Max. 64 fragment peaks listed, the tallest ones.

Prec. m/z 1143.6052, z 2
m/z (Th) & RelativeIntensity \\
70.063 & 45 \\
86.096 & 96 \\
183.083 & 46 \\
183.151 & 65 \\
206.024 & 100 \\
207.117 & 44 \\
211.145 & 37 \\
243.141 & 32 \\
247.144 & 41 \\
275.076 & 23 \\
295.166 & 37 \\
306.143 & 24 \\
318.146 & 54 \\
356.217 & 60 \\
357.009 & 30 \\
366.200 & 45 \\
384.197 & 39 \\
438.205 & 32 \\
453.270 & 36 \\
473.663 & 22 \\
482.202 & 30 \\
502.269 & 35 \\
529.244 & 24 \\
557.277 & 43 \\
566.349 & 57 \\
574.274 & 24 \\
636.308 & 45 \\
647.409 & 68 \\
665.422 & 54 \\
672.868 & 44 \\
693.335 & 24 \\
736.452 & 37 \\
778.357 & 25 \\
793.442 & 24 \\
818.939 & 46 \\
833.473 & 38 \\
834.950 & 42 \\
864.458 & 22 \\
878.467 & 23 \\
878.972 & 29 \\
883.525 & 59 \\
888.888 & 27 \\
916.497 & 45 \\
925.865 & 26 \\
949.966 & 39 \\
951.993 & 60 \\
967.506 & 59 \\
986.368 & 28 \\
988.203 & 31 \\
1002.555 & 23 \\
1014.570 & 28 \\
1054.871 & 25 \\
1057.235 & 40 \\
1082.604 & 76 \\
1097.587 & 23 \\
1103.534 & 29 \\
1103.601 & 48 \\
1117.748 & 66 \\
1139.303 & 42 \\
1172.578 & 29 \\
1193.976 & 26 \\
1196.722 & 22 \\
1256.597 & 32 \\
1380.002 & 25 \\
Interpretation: ELIPLVAFMTVAATGATSFALY
ID confidence: 0.90
Formula: C108H168N22O30S
Calculated mass: 2285.2017 Da
Backbone bonds with an ion: 9 of 21
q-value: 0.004
Peptide ends: one end was not made by the enzyme
Peak identities: y2 295.17, y3 366.20, b3 356.22, b4 453.27, b5 566.35, b6 665.42, b7 736.45, b8 883.53, b9 1014.57, b6-18 647.41, b10-18 1097.59, int(SFA) 306.14, imm. P 70.06, imm. L/I 86.10

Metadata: The digest was prepared with trypsin. Fragmented by CID.